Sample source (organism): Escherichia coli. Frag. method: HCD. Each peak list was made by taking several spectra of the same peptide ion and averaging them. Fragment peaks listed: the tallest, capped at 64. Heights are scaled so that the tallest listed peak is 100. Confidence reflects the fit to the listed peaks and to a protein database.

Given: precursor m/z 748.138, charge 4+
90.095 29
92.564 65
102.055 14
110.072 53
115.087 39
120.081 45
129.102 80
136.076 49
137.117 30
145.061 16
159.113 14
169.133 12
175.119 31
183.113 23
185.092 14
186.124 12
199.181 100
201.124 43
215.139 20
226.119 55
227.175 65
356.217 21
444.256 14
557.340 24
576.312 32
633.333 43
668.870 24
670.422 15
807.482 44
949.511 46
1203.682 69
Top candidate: ILEVSGCDPQTTELDGKPLADHLLAPTR (probable, 90%)
Theoretical neutral mass: 2988.5226 Da
Explained intensity: 39%
Backbone bonds with an ion: 8 of 27
Ions assigned:
175.12: y1+
444.26: y4+
557.34: y5+
670.42: y6+
807.48: y7+
1203.68: y11+
227.18: b2+
356.22: b3+
199.18: a2+
102.06: E immonium
110.07: H immonium